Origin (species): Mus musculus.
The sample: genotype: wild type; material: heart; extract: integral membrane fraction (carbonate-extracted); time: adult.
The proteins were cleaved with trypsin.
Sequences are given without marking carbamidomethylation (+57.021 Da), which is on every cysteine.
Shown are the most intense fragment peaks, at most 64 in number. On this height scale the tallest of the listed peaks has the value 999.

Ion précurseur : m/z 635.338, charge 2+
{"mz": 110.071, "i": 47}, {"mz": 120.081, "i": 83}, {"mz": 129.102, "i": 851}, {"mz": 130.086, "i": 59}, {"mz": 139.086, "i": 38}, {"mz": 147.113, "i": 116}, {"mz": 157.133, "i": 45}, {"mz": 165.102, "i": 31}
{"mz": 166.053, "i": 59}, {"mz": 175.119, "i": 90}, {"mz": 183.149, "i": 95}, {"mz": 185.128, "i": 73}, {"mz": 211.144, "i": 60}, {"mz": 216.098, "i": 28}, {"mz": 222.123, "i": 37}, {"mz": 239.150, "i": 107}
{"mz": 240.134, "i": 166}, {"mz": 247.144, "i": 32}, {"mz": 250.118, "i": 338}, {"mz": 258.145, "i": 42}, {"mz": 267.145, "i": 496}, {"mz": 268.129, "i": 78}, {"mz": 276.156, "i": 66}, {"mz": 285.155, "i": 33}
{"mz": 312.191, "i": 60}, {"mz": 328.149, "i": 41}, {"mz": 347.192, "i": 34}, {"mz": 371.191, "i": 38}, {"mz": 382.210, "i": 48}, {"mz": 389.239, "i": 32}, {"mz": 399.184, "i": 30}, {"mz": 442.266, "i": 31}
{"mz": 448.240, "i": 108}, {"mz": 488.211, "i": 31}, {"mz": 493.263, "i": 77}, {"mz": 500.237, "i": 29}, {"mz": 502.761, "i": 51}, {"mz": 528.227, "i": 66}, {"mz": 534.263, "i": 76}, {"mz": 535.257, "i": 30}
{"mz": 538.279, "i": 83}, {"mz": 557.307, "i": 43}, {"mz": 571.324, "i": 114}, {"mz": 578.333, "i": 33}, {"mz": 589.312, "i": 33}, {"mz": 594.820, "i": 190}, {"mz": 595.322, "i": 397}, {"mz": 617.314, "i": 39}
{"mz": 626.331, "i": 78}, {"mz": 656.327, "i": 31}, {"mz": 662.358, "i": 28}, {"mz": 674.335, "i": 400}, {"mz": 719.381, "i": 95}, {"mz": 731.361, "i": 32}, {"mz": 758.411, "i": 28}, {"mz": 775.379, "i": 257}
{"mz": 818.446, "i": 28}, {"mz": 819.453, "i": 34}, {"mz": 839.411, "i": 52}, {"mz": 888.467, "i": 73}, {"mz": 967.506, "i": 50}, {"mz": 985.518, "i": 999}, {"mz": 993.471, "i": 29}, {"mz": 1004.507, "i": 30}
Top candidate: [+27.9949]-QKPITPETAEK, probability 0.85 or QK[+27.9949]PITPETAEK, probability 0.05
Same sequence; the site is what is uncertain.
PTMs: formylation on the N-terminus
Molecular formula: C55H92N14O20
Calculated mass: 1268.6612 Da
Intensity explained: 62%
Protein: Cell division control protein 42 homolog (Cdc42, P60766)
Protein positions: 134-144
Observed mass: 1268.661 Da
Order not fixed by the main ion series: P6-E7
Peak assignments, taking the likeliest candidate:
{"mz": 110.071, "i": 47} none, {"mz": 120.081, "i": 83} none, {"mz": 129.102, "i": 851} y1-H2O, {"mz": 130.086, "i": 59} y1-NH3, {"mz": 139.086, "i": 38} none, {"mz": 147.113, "i": 116} y1, {"mz": 157.133, "i": 45} none, {"mz": 165.102, "i": 31} none
{"mz": 166.053, "i": 59} none, {"mz": 175.119, "i": 90} none, {"mz": 183.149, "i": 95} int. PI-CO, {"mz": 185.128, "i": 73} none, {"mz": 211.144, "i": 60} int. PI, {"mz": 216.098, "i": 28} none, {"mz": 222.123, "i": 37} none, {"mz": 239.150, "i": 107} none
{"mz": 240.134, "i": 166} none, {"mz": 247.144, "i": 32} none, {"mz": 250.118, "i": 338} none, {"mz": 258.145, "i": 42} y2-H2O, {"mz": 267.145, "i": 496} b2-H2O, {"mz": 268.129, "i": 78} b2-NH3, {"mz": 276.156, "i": 66} y2, {"mz": 285.155, "i": 33} b2
{"mz": 312.191, "i": 60} int. PIT, {"mz": 328.149, "i": 41} int. TPE, {"mz": 347.192, "i": 34} y3, {"mz": 371.191, "i": 38} none, {"mz": 382.210, "i": 48} b3, {"mz": 389.239, "i": 32} none, {"mz": 399.184, "i": 30} int. PETA, {"mz": 442.266, "i": 31} none
{"mz": 448.240, "i": 108} y4, {"mz": 488.211, "i": 31} none, {"mz": 493.263, "i": 77} y9²⁺, {"mz": 500.237, "i": 29} none, {"mz": 502.761, "i": 51} none, {"mz": 528.227, "i": 66} int. PETAE, {"mz": 534.263, "i": 76} none, {"mz": 535.257, "i": 30} none
{"mz": 538.279, "i": 83} none, {"mz": 557.307, "i": 43} y10²⁺, {"mz": 571.324, "i": 114} none, {"mz": 578.333, "i": 33} b5-H2O, {"mz": 589.312, "i": 33} none, {"mz": 594.820, "i": 190} none, {"mz": 595.322, "i": 397} none, {"mz": 617.314, "i": 39} none
{"mz": 626.331, "i": 78} precursor-H2O²⁺, {"mz": 656.327, "i": 31} y6-H2O, {"mz": 662.358, "i": 28} none, {"mz": 674.335, "i": 400} y6, {"mz": 719.381, "i": 95} none, {"mz": 731.361, "i": 32} none, {"mz": 758.411, "i": 28} none, {"mz": 775.379, "i": 257} y7
{"mz": 818.446, "i": 28} none, {"mz": 819.453, "i": 34} none, {"mz": 839.411, "i": 52} none, {"mz": 888.467, "i": 73} y8, {"mz": 967.506, "i": 50} y9-H2O, {"mz": 985.518, "i": 999} y9, {"mz": 993.471, "i": 29} none, {"mz": 1004.507, "i": 30} none